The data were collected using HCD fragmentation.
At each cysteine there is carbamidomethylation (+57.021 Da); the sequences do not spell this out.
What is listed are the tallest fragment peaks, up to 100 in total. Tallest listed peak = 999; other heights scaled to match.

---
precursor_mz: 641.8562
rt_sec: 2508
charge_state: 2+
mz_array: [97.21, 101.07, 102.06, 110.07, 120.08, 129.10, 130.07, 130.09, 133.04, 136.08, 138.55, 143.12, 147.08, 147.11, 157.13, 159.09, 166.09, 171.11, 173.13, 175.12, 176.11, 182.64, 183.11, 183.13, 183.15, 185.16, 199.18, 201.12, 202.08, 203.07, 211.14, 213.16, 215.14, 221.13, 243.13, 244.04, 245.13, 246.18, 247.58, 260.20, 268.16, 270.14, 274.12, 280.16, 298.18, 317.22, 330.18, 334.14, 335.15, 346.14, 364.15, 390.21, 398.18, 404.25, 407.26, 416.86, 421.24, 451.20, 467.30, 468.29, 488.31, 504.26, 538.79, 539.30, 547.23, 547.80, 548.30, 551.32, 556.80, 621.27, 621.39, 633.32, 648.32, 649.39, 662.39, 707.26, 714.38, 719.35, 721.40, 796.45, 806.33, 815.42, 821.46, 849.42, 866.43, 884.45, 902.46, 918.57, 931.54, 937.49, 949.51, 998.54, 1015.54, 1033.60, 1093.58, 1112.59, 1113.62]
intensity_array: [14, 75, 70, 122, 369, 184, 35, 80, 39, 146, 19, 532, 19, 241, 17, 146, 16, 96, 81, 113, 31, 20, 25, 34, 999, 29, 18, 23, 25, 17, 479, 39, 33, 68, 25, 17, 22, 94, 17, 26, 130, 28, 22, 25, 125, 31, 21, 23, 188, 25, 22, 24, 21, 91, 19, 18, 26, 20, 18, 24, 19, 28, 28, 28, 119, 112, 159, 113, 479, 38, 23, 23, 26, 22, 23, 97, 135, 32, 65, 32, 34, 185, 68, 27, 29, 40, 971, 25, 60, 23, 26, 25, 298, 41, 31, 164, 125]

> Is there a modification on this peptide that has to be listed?
No.

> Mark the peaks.
y1 +K at 147.11; y2 +V at 246.18; y3 +A at 317.22; y4 +S at 404.25; y5 +F at 551.32; y6 +Y at 714.38; y7 +T at 815.42; y8 +S at 902.46; y9 +L at 1015.54; y10 +P at 1112.59; y10(2+) at 556.80; b2 +GL at 171.11; b3 +P at 268.16; b5 +LS at 468.29; y1-H2O at 129.10; y1-NH3 at 130.09; y8-H2O at 884.45; y10-H2O(2+) at 547.80; a2 at 143.12; int LS-CO at 173.13; int LS-H2O at 183.11; int LP-CO at 183.15; int LS at 201.12; int LP at 211.14; int PLS-H2O at 280.16; int PLS at 298.18; immonium F at 120.08; immonium Y at 136.08

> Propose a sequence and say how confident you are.
GLPLSTYFSAVK (99%)

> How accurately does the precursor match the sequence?
The calculated m/z comes out at 641.8557, for an error of +0.7 ppm.

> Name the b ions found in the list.
b2, b3 and b5.

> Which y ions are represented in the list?
y1, y2, y3, y4, y5, y6, y7, y8, y9 and y10.